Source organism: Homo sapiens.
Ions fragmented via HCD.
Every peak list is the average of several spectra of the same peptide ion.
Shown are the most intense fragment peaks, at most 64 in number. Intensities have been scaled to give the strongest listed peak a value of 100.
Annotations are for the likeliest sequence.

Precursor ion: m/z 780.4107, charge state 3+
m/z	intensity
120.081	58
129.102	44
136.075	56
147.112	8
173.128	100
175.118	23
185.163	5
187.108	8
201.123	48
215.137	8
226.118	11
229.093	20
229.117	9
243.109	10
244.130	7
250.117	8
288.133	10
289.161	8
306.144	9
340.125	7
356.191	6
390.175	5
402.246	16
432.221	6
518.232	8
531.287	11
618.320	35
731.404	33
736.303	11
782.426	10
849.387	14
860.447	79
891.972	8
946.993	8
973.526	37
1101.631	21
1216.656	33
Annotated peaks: 175.12 y1 +R; 289.16 y2 +N; 402.25 y3 +L; 531.29 y4 +E; 618.32 y5 +S; 731.40 y6 +I; 860.45 y7 +E; 973.53 y8 +I; 1101.63 y9 +K
Candidate peptides:
  TAGRHGDSVRNSKIEISELNR [very likely, 90%]
Elemental formula: C95H163N35O34
Matched intensity: 33%
Source protein: Keratin, type II cytoskeletal 1 (KRT1, P04264)
Location: 383-403
Taxon: Homo sapiens
Order taken from the database: T1-S12